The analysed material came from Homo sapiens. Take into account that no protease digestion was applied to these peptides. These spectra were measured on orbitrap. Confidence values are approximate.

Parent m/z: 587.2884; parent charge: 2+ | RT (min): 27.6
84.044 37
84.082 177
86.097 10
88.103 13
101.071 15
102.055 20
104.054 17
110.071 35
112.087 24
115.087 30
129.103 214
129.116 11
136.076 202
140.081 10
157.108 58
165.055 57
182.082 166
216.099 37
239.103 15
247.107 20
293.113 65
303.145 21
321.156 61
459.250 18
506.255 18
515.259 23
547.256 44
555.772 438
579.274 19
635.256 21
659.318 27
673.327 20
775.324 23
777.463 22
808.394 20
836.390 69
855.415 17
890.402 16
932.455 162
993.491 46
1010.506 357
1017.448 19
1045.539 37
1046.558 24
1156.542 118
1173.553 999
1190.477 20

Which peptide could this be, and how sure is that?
{"RQTESAYRY": "99%"}

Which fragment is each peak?
182.082 = y1+, 659.318 = y5+, 515.259 = b4+, 673.327 = b6+, 836.390 = b7+, 321.156 = y2-NH3+, 808.394 = a7+, 84.044 = imm(E-H2O), 101.071 = imm(Q), 102.055 = imm(E), 112.087 = imm(R-NH3), 136.076 = imm(Y)

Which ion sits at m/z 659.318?
The ion y5+ gives the peak at m/z 659.318; it corresponds to the last 5 residues (SAYRY), charge 1+.

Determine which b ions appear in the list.
b4, b6 and b7.

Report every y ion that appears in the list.
y1 and y5.

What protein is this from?
Chromodomain Y-like protein (CDYL, Q9Y232), residues 333 to 341.